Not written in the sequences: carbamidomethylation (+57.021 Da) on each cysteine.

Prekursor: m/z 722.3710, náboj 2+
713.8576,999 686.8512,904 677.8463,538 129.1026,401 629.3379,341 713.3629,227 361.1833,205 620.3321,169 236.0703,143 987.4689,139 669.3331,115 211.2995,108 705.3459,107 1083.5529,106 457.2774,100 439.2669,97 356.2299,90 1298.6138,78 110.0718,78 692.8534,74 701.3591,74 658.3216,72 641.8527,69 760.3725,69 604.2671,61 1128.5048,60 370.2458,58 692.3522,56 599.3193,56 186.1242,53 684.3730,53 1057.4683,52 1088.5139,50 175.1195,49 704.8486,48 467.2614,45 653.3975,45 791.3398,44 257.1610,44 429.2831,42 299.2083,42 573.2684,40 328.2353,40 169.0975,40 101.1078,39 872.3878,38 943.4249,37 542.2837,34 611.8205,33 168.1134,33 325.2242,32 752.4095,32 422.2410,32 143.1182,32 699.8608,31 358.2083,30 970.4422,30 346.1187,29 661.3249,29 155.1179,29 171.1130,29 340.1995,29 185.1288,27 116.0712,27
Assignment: KGLANAERNERDA
Est. probability: 99%
Runners-up: none close
Formula: C57H98N22O22
Calculated mass: 1442.7226 Da
Error: +3.4 ppm
Bonds covered: 9 of 12
Labelled peaks: 361.1833 y_3; 604.2671 y_5; 760.3725 y_6; 573.2684 y_10²⁺; 658.3216 y_12²⁺; 186.1242 b_2; 299.2083 b_3; 370.2458 b_4; 684.3730 b_7; 1083.5529 b_10; 542.2837 b_10²⁺; 620.3321 b_11²⁺; 677.8463 b_12²⁺; 872.3878 y_7-NH3; 943.4249 y_8-NH3; 1057.4683 y_9-NH3; 1128.5048 y_10-NH3; 1298.6138 y_12-NH3; 168.1134 b_2-H2O; 169.0975 b_2-NH3; 467.2614 b_5-NH3; 611.8205 b_11-NH3²⁺; 669.3331 b_12-NH3²⁺; 101.1078 a_1; 713.3629 p-H2O²⁺; 713.8576 p-NH3²⁺; 143.1182 int GL-CO; 171.1130 int GL; 185.1288 int LA

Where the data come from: The sample analysed here came from Macrostomum lignano. Conditions of this sample: strain: DV1; material: tail tissue; extract: deglycosylated. The proteins had been digested by Lys-N. Instrument: Q Exactive; fragmentation: HCD.